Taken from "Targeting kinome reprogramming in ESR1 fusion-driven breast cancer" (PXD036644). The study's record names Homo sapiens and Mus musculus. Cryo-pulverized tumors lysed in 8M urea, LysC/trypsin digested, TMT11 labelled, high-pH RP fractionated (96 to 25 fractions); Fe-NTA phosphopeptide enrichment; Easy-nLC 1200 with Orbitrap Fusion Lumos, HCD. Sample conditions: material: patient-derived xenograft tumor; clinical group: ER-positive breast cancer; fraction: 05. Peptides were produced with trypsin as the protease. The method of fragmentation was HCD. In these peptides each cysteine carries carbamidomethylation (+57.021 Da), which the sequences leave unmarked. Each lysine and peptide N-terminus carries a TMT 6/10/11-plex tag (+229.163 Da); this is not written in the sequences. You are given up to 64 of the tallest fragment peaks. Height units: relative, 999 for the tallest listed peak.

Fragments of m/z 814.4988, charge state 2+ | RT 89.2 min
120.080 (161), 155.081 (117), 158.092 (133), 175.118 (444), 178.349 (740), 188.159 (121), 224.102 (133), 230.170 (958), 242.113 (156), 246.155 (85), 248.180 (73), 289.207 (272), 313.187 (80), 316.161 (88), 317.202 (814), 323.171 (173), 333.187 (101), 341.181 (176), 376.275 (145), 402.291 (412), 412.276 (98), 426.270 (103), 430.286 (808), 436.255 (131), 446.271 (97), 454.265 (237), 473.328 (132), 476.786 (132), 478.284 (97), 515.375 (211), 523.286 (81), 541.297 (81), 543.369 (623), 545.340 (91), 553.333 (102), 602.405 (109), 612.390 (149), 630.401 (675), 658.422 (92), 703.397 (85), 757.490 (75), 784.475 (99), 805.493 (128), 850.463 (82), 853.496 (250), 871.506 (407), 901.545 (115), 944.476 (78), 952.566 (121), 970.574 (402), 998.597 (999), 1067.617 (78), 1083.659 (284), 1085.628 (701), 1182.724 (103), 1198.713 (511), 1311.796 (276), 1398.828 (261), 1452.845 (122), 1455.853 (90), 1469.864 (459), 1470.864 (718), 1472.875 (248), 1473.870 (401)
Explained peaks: {"y1": 175.118, "y2": 246.155, "y3": 333.187, "y4": 446.271, "y5": 545.340, "y6": 658.422, "y7": 757.490, "y9": 901.545, "y10": 998.597, "y11": 1085.628, "y12": 1198.713, "y13": 1311.796, "b1": 317.202, "b2": 430.286, "b3": 543.369, "b4": 630.401, "b6": 784.475, "b7": 871.506, "b8": 970.574, "b9": 1083.659, "b10": 1182.724, "y1-NH3": 158.092, "y3-NH3": 316.161, "y11-H2O": 1067.617, "b2-H2O": 412.276, "b4-H2O": 612.390, "b7-H2O": 853.496, "b8-H2O": 952.566, "a1": 289.207, "a2": 402.291, "a3": 515.375, "a4": 602.405, "parent-H2O^2+": 805.493, "int(PG)": 155.081, "int(SPG-H2O)": 224.102, "int(SPG)": 242.113, "int(PGSV)": 341.181, "int(PGSVL)": 454.265, "int(PGSVLV)": 553.333, "cleaved tag": 230.170}
ID: SLLSPGSVLVLSAR
Estimated confidence: high
Alternative assignments: n/a
Chemical formula: C70[13C]4H131N18[15N]O21
Intensity explained: 71%
Organism: Homo sapiens
Residues whose order the peaks leave open: none